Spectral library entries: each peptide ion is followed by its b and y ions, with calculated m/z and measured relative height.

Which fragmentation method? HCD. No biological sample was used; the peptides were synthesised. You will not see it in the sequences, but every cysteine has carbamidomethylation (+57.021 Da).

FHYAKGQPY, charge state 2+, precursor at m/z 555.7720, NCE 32
- 279.134 (999) [y2]
- 285.135 (929) [b2]
- 482.238 (410) [y8++]
- 826.409 (410) [y7]
- 448.198 (240) [b3]
- 832.410 (220) [b7]
- 182.081 (140) [y1]
- 663.346 (140) [y6]
- 519.235 (100) [b4]
- 592.309 (80) [y5]
- 465.235 (60) [b8++]
- 647.330 (60) [b5]
- 704.352 (60) [b6]

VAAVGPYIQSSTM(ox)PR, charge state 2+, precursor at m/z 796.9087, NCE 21
- 1252.599 (999) [y11]
- 626.803 (869) [y11++]
- 676.337 (809) [y12++]
- 1195.578 (669) [y10]
- 711.856 (559) [y13++]
- 242.150 (509) [b3]
- 341.218 (490) [b4]
- 598.292 (480) [y10++]
- 822.377 (450) [y7]
- 398.240 (380) [b5]
- 272.172 (250) [y2]
- 694.319 (250) [y6]
- 771.440 (230) [b8]
- 935.461 (120) [y8]
- 607.287 (110) [y5]
- 899.499 (110) [b9]
- 1321.646 (110) [b13]
- 747.375 (100) [y14++]
- 171.113 (90) [b2]
- 658.356 (80) [b7]
- 419.207 (60) [y3]
- 1351.667 (60) [y12]
- 520.255 (50) [y4]
- 986.531 (40) [b10]
- 1098.525 (40) [y9]
- 1422.705 (30) [y13]
- 495.293 (20) [b6]
- 1174.610 (10) [b12]

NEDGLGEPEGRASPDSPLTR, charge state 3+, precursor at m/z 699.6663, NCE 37
- 691.855 (999) [y13++]
- 784.887 (989) [y15++]
- 573.336 (959) [y5]
- 869.940 (679) [y17++]
- 927.453 (509) [y18++]
- 578.807 (310) [y11++]
- 244.093 (300) [b2]
- 175.119 (280) [y1]
- 841.429 (160) [y16++]
- 756.376 (140) [y14++]
- 943.484 (130) [y9]
- 416.141 (100) [b4]
- 486.303 (80) [y4]
- 359.120 (70) [b3]
- 389.251 (50) [y3]
- 643.328 (50) [y12++]
- 872.447 (40) [y8]

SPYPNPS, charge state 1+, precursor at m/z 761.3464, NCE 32
- 203.103 (999) [y2]
- 414.198 (709) [y4]
- 559.251 (210) [b5]
- 348.155 (200) [b3]
- 577.262 (200) [y5]
- 185.092 (180) [b2]
- 317.146 (130) [y3]
- 445.208 (80) [b4]